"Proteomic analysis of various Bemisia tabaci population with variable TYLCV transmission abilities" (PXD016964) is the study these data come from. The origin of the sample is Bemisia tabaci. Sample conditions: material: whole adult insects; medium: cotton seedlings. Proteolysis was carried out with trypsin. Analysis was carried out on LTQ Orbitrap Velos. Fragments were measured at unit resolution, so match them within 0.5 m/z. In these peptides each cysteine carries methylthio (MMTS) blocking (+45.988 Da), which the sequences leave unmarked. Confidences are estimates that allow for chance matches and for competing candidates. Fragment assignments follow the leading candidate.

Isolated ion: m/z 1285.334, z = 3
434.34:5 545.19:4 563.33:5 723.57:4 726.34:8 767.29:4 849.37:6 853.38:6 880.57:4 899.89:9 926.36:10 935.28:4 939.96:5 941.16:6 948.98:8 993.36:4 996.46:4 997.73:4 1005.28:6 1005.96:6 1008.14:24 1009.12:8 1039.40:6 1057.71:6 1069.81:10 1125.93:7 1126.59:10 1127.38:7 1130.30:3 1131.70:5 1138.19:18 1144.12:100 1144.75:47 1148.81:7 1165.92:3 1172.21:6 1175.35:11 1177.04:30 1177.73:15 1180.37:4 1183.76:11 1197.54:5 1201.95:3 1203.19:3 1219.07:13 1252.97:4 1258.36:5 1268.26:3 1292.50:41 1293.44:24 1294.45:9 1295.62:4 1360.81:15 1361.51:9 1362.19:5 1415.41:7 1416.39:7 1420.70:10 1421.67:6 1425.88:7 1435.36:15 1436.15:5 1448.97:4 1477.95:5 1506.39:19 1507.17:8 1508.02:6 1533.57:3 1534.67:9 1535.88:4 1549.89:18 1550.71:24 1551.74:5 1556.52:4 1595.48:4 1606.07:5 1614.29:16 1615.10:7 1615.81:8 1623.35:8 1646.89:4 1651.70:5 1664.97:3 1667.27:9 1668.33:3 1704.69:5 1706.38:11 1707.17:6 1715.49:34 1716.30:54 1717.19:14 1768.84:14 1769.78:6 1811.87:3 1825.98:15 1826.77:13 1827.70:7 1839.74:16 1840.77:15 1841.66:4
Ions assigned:
  726.34 y6
  926.36 y8
  1039.40 y9
  1292.50 y12
  1420.70 y13
  1533.57 y14
  1008.14 y19²⁺
  1057.71 y20²⁺
  1126.59 y21²⁺
  1183.76 y22²⁺
  1219.07 y23²⁺
  1360.81 y26²⁺
  1477.95 y28²⁺
  1549.89 y30²⁺
  1623.35 y31²⁺
  1667.27 y32²⁺
  1715.49 y33²⁺
  1144.12 y33³⁺
  1177.04 y34³⁺
  1839.74 b18
  1768.84 b34²⁺
  1825.98 b35²⁺
  545.19 y5-H2O
  1615.81 y15-NH3
  1614.29 y31-H2O²⁺
  1706.38 y33-H2O²⁺
  1506.39 y29²⁺ or b30-H2O²⁺
  1293.44 y12 isotope
  1421.67 y13 isotope
  1840.77 b18 isotope
Candidate: (pyro)-QVDVPSFSGSFGILADHVPTLAVLKPGVITVYEDDGK
Conf.: 99%
Mods: cyclisation to pyroglutamate on the N-terminus; Cleavages seen: 20 of 36; From protein: F-ATPase delta subunit (BEMITA_LOCUS11406, A0A9P0AJM8); Stretches of unproven order: Q1-D3, S8-G9, S10-F11, G12-L14, P19-V23, P26-V28, T30-V31, Y32-D34, G36-K37